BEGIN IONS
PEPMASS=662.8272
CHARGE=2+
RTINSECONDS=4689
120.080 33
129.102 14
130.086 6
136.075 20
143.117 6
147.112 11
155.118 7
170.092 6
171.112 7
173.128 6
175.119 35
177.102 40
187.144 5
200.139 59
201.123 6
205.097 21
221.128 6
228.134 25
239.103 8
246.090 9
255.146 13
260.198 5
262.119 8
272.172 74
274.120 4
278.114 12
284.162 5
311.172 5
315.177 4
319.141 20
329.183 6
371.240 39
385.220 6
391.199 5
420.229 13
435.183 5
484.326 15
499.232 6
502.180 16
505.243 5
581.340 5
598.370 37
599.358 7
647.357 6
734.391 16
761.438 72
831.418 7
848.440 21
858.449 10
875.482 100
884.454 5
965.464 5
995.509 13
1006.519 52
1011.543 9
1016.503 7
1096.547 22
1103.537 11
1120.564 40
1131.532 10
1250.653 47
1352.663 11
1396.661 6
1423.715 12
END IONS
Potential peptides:
1. GFNMNYNIVPR: 0.99
PTMs: none | Precursor error: +0.3 ppm | Share of listed intensity explained: 67% | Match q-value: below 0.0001 | From protein: Ferritin (g.16464, A0A1B6GR05) | Measured neutral mass: 1323.640 Da | Residues whose order the peaks leave open: G1-F2
Peak identities: imm(F) 120.080 | imm(Y) 136.075 | y1 175.119 | a2 177.102 | int. NI-CO 200.139 | b2 205.097 | int. NI 228.134 | int. NM 246.090 | y2-NH3 255.146 | int. FN 262.119 | y2 272.172 | int. NY 278.114 | b3 319.141 | y3 371.240 | int. YNI 391.199 | y4 484.326 | int. NYNI 505.243 | y5-NH3 581.340 | y5 598.370 | y6 761.438 | y7-NH3 858.449 | y7 875.482 | y8 1006.519 | y9-NH3 1103.537 | y9 1120.564

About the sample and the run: Experimental condition: organism: Cuerna striata; material: spermatostyles (pooled from several males); extract: SDS-PAGE gel slice, in-gel tryptic digest; fraction: gel slice 4. The protein sample was treated with trypsin for digestion. Instrument = Orbitrap Fusion Lumos.